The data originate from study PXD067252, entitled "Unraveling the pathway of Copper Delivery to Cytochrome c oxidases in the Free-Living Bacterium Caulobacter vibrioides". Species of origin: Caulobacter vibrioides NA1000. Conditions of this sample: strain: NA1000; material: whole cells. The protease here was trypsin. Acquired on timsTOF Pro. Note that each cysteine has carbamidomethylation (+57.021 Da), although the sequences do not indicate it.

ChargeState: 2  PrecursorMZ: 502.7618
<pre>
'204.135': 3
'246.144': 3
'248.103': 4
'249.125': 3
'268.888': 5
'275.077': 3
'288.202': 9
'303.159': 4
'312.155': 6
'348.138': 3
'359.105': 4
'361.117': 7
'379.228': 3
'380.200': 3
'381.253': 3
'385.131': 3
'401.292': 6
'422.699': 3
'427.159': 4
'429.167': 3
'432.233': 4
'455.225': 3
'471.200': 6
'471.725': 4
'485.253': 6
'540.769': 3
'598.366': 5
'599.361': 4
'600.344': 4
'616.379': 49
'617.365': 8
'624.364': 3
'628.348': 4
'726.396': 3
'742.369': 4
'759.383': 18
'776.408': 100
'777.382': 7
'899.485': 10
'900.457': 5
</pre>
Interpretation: DICNTLLR
Match confidence: highly likely
Runners-up: none found
Modified residues: only the fixed ones | Precursor error: -3.0 ppm | Matched intensity: 58% | Bond coverage: 4 of 7 | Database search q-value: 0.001 | Protein match: Uncharacterized protein (CCNA_00076, A0A0H3C5W4) | Location: 65-72
Ion assignments: [(288.202, "y2 +LR"), (401.292, "y3 +L"), (616.379, "y5 +NT"), (776.408, "y6 +C"), (598.366, "y5-H2O"), (599.361, "y5-NH3"), (759.383, "y6-NH3"), (380.200, "y6-NH3²⁺")]